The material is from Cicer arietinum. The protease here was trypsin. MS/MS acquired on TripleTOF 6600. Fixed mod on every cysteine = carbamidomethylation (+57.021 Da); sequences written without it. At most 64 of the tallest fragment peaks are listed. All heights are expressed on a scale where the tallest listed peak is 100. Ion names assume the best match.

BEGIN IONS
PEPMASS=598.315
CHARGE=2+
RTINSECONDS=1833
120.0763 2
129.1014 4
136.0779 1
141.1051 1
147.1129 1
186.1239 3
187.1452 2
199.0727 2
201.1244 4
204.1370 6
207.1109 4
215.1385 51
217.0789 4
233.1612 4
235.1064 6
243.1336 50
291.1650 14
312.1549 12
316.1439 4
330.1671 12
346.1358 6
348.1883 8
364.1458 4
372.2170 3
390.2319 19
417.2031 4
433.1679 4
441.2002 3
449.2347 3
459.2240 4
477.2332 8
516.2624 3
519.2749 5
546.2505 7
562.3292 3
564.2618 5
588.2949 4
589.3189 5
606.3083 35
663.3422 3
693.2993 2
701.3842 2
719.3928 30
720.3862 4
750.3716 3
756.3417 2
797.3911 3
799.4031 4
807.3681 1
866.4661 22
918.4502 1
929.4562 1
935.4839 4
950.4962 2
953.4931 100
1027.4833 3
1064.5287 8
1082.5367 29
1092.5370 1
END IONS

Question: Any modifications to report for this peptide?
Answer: No, none to report.

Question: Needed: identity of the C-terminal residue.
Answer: That is lysine (K).

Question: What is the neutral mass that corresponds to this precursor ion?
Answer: It is 1194.615 Da, since (m/z − 1.00728) × 2 gives that value.

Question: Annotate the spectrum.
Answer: y1-H2O = 129.1014; y1 = 147.1129; y2-H2O = 186.1239; internal LS = 201.1244; y2 = 204.1370; internal SF-CO = 207.1109; a2 = 215.1385; internal SF = 235.1064; b2 = 243.1336; y3 = 291.1650; b3-H2O = 312.1549; b3 = 330.1671; y4 = 390.2319; b4-H2O = 459.2240; b4 = 477.2332; y5 = 519.2749; y6-H2O = 588.2949; y6 = 606.3083; y7-H2O = 701.3842; y7 = 719.3928; y8 = 866.4661; y9-H2O = 935.4839; y9 = 953.4931; y10-H2O = 1064.5287; y10 = 1082.5367

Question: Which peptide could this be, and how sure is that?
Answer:
- IESFLSEVSGK (prob. 99%)

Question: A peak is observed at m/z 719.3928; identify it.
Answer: Assignment for m/z 719.3928: y7, i.e. the last 7 residues (LSEVSGK), charge 1+.